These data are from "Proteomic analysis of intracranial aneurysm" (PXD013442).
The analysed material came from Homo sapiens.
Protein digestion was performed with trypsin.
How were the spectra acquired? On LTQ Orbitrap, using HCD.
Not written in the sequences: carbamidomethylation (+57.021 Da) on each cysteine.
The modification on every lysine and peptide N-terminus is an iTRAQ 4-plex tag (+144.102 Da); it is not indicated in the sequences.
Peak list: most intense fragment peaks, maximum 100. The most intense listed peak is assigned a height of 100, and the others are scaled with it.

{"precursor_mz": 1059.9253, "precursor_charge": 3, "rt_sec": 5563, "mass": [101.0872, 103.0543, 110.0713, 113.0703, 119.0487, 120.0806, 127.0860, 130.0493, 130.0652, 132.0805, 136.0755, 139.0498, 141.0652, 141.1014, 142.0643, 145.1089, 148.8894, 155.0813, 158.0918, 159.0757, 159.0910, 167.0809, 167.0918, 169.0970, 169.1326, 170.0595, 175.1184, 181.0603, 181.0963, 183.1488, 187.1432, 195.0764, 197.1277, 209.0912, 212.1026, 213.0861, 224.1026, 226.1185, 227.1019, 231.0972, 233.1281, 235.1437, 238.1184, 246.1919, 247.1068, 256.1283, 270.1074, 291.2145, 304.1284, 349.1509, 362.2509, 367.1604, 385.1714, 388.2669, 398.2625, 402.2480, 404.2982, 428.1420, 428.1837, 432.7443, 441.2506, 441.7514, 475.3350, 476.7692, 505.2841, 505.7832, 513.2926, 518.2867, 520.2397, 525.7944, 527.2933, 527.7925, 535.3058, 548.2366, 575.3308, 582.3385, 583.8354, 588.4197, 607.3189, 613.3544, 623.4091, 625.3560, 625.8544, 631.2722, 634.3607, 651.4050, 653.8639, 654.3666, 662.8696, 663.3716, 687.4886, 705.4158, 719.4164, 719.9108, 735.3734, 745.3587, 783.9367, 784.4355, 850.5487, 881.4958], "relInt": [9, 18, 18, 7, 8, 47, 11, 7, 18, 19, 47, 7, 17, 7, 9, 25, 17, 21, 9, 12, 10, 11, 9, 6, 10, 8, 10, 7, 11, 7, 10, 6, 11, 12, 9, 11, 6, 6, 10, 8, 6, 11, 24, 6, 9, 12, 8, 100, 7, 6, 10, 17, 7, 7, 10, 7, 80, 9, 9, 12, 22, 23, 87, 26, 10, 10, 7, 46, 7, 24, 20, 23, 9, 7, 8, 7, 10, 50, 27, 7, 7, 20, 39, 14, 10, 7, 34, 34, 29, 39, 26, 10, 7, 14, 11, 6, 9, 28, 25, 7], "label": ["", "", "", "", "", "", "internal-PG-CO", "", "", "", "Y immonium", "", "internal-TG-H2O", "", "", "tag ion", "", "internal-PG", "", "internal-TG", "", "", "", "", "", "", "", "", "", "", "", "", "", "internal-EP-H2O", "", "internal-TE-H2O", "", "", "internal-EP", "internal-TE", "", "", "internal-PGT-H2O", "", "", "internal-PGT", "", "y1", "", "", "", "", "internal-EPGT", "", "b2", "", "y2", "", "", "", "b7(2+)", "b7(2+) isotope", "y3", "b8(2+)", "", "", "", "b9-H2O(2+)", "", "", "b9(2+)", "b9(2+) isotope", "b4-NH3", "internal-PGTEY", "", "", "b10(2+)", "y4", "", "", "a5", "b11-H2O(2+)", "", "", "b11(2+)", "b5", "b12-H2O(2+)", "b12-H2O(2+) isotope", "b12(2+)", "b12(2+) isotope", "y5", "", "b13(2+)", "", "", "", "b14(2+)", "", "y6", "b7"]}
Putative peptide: PRPGVTEATITGLEPGTEYTIYVIALK - 99%
Mods: only the fixed ones | Mass error: -1.1 ppm | Cleavages seen: 16 of 26 | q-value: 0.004 | Protein match: Fibronectin (FN1, P02751) | Location: 2042-2068 | Species: Homo sapiens | Stretches of unproven order: P1-R2, P3-V5, T6-E7, P15-I21